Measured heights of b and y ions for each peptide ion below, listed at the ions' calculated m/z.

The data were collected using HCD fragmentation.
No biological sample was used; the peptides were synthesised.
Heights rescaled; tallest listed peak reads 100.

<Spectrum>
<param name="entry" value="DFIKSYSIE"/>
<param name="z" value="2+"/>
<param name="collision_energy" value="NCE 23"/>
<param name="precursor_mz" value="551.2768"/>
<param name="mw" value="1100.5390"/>
<mzs>148.060 261.145 263.103 348.177 376.187 420.229 421.208 477.750 493.763 504.282 511.240 591.314 598.272 726.367 754.377 839.451 841.409 954.493</mzs>
<intensities>100 20 30 4 9 2 5 1 1 2 1 2 2 29 6 44 51 40</intensities>
<ion>"y1" "y2" "b2" "y3" "b3" "y7 2+" "b7 2+" "b8 2+" "y8 2+" "b4" "y4" "b5" "y5" "y6" "b6" "y7" "b7" "b8"</ion>
</Spectrum>

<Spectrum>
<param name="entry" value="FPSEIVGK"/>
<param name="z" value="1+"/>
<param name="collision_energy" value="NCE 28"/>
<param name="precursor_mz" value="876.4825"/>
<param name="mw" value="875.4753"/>
<mzs>204.134 245.128 303.203 332.160 416.287 461.203 545.329 574.287 632.361 673.356 729.414 730.377</mzs>
<intensities>13 8 42 8 31 63 12 100 16 90 25 23</intensities>
<ion>"y2" "b2" "y3" "b3" "y4" "b4" "y5" "b5" "y6" "b6" "y7" "b7"</ion>
</Spectrum>

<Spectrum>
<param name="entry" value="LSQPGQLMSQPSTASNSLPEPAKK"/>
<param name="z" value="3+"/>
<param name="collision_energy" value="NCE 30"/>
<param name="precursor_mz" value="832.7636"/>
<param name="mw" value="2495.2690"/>
<mzs>147.113 201.123 275.208 329.182 335.200 346.245 426.235 443.298 483.256 492.280 535.796 571.314 572.340 611.315 621.838 665.354 669.393 713.880 777.910 782.477 821.426 855.439 869.509 886.946 943.488 983.552 1036.028 1070.584 1084.554 1141.621 1242.669 1329.701 1426.754 1554.812 1641.844 1772.885</mzs>
<intensities>7 9 8 12 5 1 2 64 4 2 4 2 2 11 3 2 100 43 4 13 15 5 16 16 18 12 8 28 94 15 8 6 62 4 10 5</intensities>
<ion>"y1" "b2" "y2" "b3" "y6 2+" "y3" "b4" "y4" "b5" "y9 2+" "y10 2+" "y11 2+" "y5" "b6" "y12 2+" "y13 2+" "y6" "y14 2+" "y15 2+" "y7" "y16 2+" "b8" "y8" "y17 2+" "y18 2+" "y9" "y20 2+" "y10" "y21 2+" "y11" "y12" "y13" "y14" "y15" "y16" "y17"</ion>
</Spectrum>

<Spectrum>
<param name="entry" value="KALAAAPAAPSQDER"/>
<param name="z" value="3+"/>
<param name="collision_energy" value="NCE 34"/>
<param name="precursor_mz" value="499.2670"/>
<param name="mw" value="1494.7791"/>
<mzs>175.119 200.139 263.671 304.162 312.197 313.223 317.643 347.716 366.170 384.261 401.688 419.188 455.298 485.733 526.335 547.247 623.388 634.279 694.425 731.332 765.462 802.369 873.406 970.459</mzs>
<intensities>10 1 2 42 10 2 1 1 48 5 3 6 11 3 74 14 6 50 49 100 16 12 8 2</intensities>
<ion>"y1" "b2" "b6 2+" "y2" "b7 2+" "b3" "y5 2+" "b8 2+" "y6 2+" "b4" "y7 2+" "y3" "b5" "y9 2+" "b6" "y4" "b7" "y5" "b8" "y6" "b9" "y7" "y8" "y9"</ion>
</Spectrum>

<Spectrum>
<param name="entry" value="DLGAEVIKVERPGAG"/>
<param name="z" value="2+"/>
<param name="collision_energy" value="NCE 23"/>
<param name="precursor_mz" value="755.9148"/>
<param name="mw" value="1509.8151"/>
<mzs>229.118 286.140 301.151 357.177 407.233 457.252 463.775 486.219 513.309 577.830 585.288 586.294 605.843 613.349 641.859 685.363 698.401 718.399 813.458 826.467 925.535 926.542 1025.610 1054.578 1154.653 1210.679 1225.690 1282.711</mzs>
<intensities>9 20 29 24 2 21 2 37 15 22 58 43 12 14 57 59 100 8 71 5 14 55 21 8 11 9 2 2</intensities>
<ion>"b2" "b3" "y4" "b4" "y8 2+" "y5" "y9 2+" "b5" "y10 2+" "y11 2+" "b6" "y6" "b11 2+" "y12 2+" "y13 2+" "y7" "y14 2+" "b14 2+" "y8" "b8" "b9" "y9" "y10" "b10" "y11" "b11" "y12" "y13"</ion>
</Spectrum>

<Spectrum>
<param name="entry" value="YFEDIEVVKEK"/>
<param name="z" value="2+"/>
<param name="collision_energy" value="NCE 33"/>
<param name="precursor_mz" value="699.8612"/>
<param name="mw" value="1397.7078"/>
<mzs>147.113 276.155 311.139 366.219 404.250 422.761 440.182 480.274 503.319 544.795 555.209 602.387 618.330 731.430 797.335 844.514 896.404 959.541 995.472 1088.583 1235.652 1252.610</mzs>
<intensities>13 22 82 1 58 3 13 4 42 14 27 30 32 51 5 31 3 53 1 100 21 2</intensities>
<ion>"y1" "y2" "b2" "y6 2+" "y3" "y7 2+" "b3" "y8 2+" "y4" "y9 2+" "b4" "y5" "y10 2+" "y6" "b6" "y7" "b7" "y8" "b8" "y9" "y10" "b10"</ion>
</Spectrum>

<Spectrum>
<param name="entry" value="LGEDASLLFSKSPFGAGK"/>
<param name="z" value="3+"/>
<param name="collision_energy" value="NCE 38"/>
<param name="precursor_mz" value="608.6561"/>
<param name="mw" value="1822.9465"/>
<mzs>147.113 171.113 204.134 240.134 275.171 288.661 300.155 332.193 396.224 415.182 439.740 479.261 486.219 513.274 569.816 573.251 576.314 626.358 663.346 669.874 686.336 705.393 762.906 791.441 799.420 827.428 855.938 878.473 1025.542 1138.625 1251.710 1338.742 1409.779</mzs>
<intensities>16 50 34 3 16 1 10 37 2 7 5 13 1 13 12 7 100 6 56 8 5 5 4 19 1 3 7 43 49 25 6 5 1</intensities>
<ion>"y1" "b2" "y2" "y5 2+" "y3" "y6 2+" "b3" "y4" "y8 2+" "b4" "y9 2+" "y5" "b5" "y10 2+" "y11 2+" "b6" "y6" "y12 2+" "y7" "y13 2+" "b7" "y14 2+" "y15 2+" "y8" "b8" "y16 2+" "y17 2+" "y9" "y10" "y11" "y12" "y13" "y14"</ion>
</Spectrum>

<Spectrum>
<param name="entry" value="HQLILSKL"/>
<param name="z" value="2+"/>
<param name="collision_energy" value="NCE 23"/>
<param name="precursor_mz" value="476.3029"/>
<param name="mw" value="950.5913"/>
<mzs>132.102 246.650 260.197 266.125 303.192 346.708 347.229 379.209 407.773 410.756 460.313 492.293 573.397 605.377 686.481 692.409 814.540 820.504</mzs>
<intensities>16 1 42 85 2 4 35 29 6 30 26 68 17 100 58 91 46 16</intensities>
<ion>"y1" "b4 2+" "y2" "b2" "b5 2+" "b6 2+" "y3" "b3" "y7 2+" "b7 2+" "y4" "b4" "y5" "b5" "y6" "b6" "y7" "b7"</ion>
</Spectrum>

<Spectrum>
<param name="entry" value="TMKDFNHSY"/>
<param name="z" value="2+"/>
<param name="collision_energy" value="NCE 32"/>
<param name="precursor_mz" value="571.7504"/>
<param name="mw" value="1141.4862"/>
<mzs>182.081 233.095 269.113 406.172 437.697 455.706 476.217 521.227 667.283 737.329 782.310 874.388 910.405</mzs>
<intensities>100 9 25 19 17 24 9 14 8 10 38 8 57</intensities>
<ion>"y1" "b2" "y2" "y3" "b7 2+" "y7 2+" "b4" "y8 2+" "y5" "b6" "y6" "b7" "y7"</ion>
</Spectrum>

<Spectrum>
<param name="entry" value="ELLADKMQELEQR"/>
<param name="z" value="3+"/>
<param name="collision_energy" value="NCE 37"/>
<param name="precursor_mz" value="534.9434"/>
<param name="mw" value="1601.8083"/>
<mzs>175.119 243.134 303.178 432.220 531.274 545.304 588.788 624.306 674.347 680.848 802.405 933.446 1061.541 1176.568</mzs>
<intensities>21 24 48 27 25 38 21 31 47 14 76 100 6 8</intensities>
<ion>"y1" "b2" "y2" "y3" "y8 2+" "y4" "y9 2+" "y10 2+" "y5" "y11 2+" "y6" "y7" "y8" "y9"</ion>
</Spectrum>